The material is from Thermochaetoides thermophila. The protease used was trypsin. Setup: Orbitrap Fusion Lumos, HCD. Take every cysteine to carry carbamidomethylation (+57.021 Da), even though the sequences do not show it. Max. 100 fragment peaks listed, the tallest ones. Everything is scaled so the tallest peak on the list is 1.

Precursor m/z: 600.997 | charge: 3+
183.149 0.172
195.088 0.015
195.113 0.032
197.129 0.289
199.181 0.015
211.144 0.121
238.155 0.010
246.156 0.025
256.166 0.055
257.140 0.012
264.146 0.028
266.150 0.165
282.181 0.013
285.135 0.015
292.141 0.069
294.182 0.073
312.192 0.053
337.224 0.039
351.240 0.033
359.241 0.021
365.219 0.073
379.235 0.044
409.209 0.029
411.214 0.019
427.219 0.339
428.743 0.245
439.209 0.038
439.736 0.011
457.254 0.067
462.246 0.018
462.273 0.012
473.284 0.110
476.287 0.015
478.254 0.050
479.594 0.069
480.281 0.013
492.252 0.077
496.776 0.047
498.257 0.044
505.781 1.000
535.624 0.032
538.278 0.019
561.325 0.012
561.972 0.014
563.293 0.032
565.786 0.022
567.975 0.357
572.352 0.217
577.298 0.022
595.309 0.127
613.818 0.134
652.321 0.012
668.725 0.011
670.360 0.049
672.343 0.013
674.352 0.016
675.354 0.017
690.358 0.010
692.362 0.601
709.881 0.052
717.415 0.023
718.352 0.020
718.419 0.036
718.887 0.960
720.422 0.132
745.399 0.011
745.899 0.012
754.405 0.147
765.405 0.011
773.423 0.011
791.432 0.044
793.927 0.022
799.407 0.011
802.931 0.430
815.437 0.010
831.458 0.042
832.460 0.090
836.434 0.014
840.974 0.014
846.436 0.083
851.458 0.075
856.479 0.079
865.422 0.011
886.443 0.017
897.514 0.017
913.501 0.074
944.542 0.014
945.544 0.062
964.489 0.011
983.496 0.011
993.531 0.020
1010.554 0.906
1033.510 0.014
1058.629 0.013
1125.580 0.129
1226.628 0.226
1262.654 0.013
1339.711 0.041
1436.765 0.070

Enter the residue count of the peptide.
17 amino acid residues.

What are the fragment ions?
246.156 (y2), 359.241 (y3), 473.284 (y4), 572.352 (y5), 856.479 (y7), 428.743 (y7++), 913.501 (y8), 457.254 (y8++), 1010.554 (y9), 505.781 (y9++), 1125.580 (y10), 563.293 (y10++), 1226.628 (y11), 613.818 (y11++), 1339.711 (y12), 670.360 (y12++), 1436.765 (y13), 718.887 (y13++), 754.405 (y14++), 802.931 (y15++), 535.624 (y15+++), 851.458 (y16++), 567.975 (y16+++), 197.129 (b2), 294.182 (b3), 365.219 (b4), 462.273 (b5), 791.432 (b8), 993.531 (y9-NH3), 709.881 (y13-H2O++), 745.399 (y14-H2O++), 745.899 (y14-NH3++), 793.927 (y15-H2O++), 773.423 (b8-H2O), 337.224 (a4), 183.149 (int(PI-CO)), 195.088 (int(GH)), 195.113 (int(PP)), 211.144 (int(PI)), 257.140 (int(HF-CO)), 266.150 (int(PPA)), 282.181 (int(API)), 285.135 (int(HF)), 292.141 (int(PGH)), 312.192 (int(PIT)), 379.235 (int(PAPI)), 427.219 (int(PITD)), 439.209 (int(PGHF)), 476.287 (int(PPAPI)), 480.281 (int(PAPIT)), 538.278 (int(PGHFV)), 595.309 (int(PAPITD)), 652.321 (int(PGHFVN))

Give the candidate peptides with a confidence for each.
1. VPPAPITDPGHFVNLAR (99%)
Likely also present: AALLNGVETLAK, 2+, precursor 600.35. Ions: 256.166 (b3), 561.325 (y5), 717.415 (y7), 831.458 (y8), 944.542 (y9)